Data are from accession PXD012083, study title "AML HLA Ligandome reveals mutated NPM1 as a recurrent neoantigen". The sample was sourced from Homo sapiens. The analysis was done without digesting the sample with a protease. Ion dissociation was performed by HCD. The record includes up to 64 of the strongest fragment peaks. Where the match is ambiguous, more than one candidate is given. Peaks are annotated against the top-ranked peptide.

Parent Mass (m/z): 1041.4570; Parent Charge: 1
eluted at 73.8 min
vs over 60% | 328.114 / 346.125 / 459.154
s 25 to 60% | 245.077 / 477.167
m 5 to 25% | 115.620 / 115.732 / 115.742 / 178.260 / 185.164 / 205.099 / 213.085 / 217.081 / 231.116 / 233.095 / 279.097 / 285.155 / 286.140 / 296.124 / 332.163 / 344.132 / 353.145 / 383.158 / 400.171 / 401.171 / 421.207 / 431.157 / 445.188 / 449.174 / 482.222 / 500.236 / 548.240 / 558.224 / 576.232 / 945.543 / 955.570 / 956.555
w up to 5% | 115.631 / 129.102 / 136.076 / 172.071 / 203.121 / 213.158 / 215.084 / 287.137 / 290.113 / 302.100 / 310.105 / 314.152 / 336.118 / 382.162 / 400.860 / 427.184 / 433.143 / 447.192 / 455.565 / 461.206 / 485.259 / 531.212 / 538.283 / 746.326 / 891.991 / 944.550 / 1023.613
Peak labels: 296.124: y2 +NY, 353.145: y3 +G, 245.077: b2 +DE, 346.125: b3 +T, 477.167: b4 +M, 576.232: b5 +V, 459.154: b4-H2O, 558.224: b5-H2O, 217.081: a2, 548.240: a5, 172.071: int(GN), 185.164: int(VI-CO), 203.121: int(MV-CO), 205.099: int(TM-CO), 213.158: int(VI), 215.084: int(TM-H2O), 231.116: int(MV), 233.095: int(TM), 285.155: int(IGN), 314.152: int(TMV-H2O), 332.163: int(TMV), 461.206: int(ETMV), 136.076: Imm-Y
Proposed peptide: DETMVIGNY 0.99
Mods: none
Mass error: +1.2 ppm
Share of listed intensity explained: 55%
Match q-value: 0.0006
Order taken from the database: D1-E2, N8-Y9